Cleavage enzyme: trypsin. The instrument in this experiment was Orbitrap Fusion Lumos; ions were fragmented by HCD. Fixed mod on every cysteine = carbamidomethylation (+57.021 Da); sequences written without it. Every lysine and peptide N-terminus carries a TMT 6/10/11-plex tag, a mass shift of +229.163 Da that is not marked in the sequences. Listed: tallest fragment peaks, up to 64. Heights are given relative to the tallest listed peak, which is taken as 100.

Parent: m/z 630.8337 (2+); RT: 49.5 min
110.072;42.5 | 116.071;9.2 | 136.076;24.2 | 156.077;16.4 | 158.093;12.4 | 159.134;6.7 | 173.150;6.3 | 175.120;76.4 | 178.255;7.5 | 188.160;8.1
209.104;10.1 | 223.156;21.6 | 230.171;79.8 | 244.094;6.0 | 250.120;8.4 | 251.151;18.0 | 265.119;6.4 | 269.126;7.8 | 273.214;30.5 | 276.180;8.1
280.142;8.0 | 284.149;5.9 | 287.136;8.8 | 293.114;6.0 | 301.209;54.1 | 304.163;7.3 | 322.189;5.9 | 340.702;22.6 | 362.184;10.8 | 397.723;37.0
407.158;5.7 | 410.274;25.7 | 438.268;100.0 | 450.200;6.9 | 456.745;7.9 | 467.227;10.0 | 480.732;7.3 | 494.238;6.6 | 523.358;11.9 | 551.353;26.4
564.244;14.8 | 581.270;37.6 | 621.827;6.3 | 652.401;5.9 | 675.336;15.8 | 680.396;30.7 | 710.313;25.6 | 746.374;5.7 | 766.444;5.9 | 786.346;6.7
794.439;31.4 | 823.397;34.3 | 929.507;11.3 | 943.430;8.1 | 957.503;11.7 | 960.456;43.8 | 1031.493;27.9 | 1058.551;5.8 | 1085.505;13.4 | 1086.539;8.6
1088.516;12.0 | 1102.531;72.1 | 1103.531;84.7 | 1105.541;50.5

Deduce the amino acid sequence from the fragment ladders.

The precursor sits at m/z 630.8337 with charge 2+, so the neutral mass is 1259.653 Da.

The y-ion series, read from the C-terminus, with a start of 19.018 (water plus a proton):
y1 175.120: +156.102 = R
y2 304.163: +129.043 = E
y3 467.227: +163.064 = Y
y4 581.270: +114.043 = N
y5 710.313: +129.043 = E
y6 823.397: +113.084 = L/I
y7 960.456: +137.059 = H
Step from the final y ion to the whole peptide (MH+): 300.20 = A with the terminal +229.16

The b-ion series, read from the N-terminus, with a start of 1.007 (one proton):
b1 301.209: +300.202 = A with the terminal +229.16
b2 438.268: +137.059 = H
b3 551.353: +113.085 = L/I
b4 680.396: +129.043 = E
b5 794.439: +114.043 = N
b6 957.503: +163.064 = Y
b7 1086.539: +129.036 = E
Last b -> MH+ - H2O (whole peptide): 156.11 = R

Calculated mass 1259.646 Da; matched peptide AHIENYER. The steps do not tell L from I, so the letters chosen there are not shown by the ladders.

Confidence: 0.99
Marked peaks: imm. H = 110.072, imm. Y = 136.076, y1-NH3 = 158.093, y1 = 175.120, int(HI-CO) = 223.156, whole tag = 230.171, int(EN) = 244.094, int(HI) = 251.151, int(YE-CO) = 265.119, a1 = 273.214, y2-NH3 = 287.136, int(YE) = 293.114, b1 = 301.209, y2 = 304.163, b4^2 = 340.702, b5^2 = 397.723, int(ENY) = 407.158, a2 = 410.274, b2 = 438.268, y3-NH3 = 450.200, y3 = 467.227, y7^2 = 480.732, int(HIEN) = 494.238, a3 = 523.358, b3 = 551.353, y4-NH3 = 564.244, y4 = 581.270, precursor-H2O^2 = 621.827, a4 = 652.401, b4 = 680.396, y5 = 710.313, a5 = 766.444, b5 = 794.439, y6 = 823.397, a6 = 929.507, y7-NH3 = 943.430, b6 = 957.503, y7 = 960.456, a7 = 1058.551, b7 = 1086.539